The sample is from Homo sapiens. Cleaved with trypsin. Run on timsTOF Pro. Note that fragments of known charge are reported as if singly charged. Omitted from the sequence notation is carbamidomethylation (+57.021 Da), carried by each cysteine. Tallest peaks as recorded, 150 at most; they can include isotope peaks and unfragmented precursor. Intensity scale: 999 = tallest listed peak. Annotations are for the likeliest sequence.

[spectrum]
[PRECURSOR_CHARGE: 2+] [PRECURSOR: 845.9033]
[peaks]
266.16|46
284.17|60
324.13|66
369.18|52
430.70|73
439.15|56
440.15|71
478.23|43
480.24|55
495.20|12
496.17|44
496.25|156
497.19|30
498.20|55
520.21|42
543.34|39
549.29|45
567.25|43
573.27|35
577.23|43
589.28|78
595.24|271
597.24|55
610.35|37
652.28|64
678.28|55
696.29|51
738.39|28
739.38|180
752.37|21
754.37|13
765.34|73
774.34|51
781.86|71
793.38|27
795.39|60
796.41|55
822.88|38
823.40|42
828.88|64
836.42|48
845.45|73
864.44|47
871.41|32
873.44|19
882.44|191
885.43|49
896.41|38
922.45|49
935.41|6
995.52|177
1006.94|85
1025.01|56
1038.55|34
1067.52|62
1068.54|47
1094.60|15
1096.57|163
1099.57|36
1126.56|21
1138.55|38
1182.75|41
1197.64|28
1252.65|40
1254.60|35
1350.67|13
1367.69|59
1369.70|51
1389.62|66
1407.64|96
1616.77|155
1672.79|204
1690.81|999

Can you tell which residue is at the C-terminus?
Lysine (K).

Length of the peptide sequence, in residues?
Number of residues: 16.

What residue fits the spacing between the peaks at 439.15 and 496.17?
That is a gap of 57.02, so it matches glycine (G) (residue mass 57.02).

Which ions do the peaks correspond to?
* 595.24 = b6
* 882.44 = y8
* 995.52 = y9
* 1096.57 = y10
* 496.25 = y4
* 1616.77 = y15-NH3
* 1407.64 = b14
* 589.28 = b12-H2O^2
* 324.13 = b3
* 1389.62 = b14-H2O
* 795.39 = y7
* 284.17 = y2
* 1367.69 = y13
* 439.15 = b4
* 678.28 = b7-H2O
* 696.29 = b7
* 864.44 = y8-H2O
* 266.16 = y2-H2O
* 496.17 = b5
* 567.25 = a6
* 478.23 = y4-H2O
* 577.23 = b6-H2O
* 1252.65 = y12
* 896.41 = b9
* 738.39 = y6
* 1350.67 = y13-NH3
* 935.41 = b10-H2O

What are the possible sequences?
GHEDGVTISGLEPDHK
ID confidence: near certain